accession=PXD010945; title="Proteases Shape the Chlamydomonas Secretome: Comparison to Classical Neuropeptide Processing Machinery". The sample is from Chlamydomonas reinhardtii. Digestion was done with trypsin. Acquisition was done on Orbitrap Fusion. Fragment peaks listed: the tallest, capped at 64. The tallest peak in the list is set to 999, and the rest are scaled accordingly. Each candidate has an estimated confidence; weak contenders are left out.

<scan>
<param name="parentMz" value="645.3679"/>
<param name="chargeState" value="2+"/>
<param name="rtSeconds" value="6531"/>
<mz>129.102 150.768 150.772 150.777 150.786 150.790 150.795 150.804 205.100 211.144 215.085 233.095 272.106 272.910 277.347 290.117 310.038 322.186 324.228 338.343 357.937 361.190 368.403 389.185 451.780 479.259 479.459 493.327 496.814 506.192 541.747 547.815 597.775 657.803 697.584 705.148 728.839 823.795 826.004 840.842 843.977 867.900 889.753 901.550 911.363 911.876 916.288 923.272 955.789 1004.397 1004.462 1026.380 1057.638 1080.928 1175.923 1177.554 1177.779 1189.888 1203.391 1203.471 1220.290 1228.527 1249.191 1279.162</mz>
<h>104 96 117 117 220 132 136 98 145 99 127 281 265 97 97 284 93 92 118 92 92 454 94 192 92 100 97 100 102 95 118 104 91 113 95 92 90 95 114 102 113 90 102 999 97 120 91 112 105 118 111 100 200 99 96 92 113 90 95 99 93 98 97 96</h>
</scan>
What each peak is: 479.26 = y4; 901.55 = y8; 1057.64 = y10; 233.10 = b2; 290.12 = b3; 389.19 = b4; 129.10 = y1-H2O; 215.09 = b2-H2O; 272.11 = b3-H2O; 205.10 = a2; 361.19 = a4; 324.23 = internal-PLL
Putative IDs:
- MTGVPLLVFANK	90%
Calculated mass: 1288.7213 Da | Bonds covered: 4 of 11 | Source protein: ADP-ribosylation factor-like protein 3 (ARL3, A8ISN6) | Organism: Chlamydomonas reinhardtii | Stretches of unproven order: M1-T2, P5-V8, F9-K12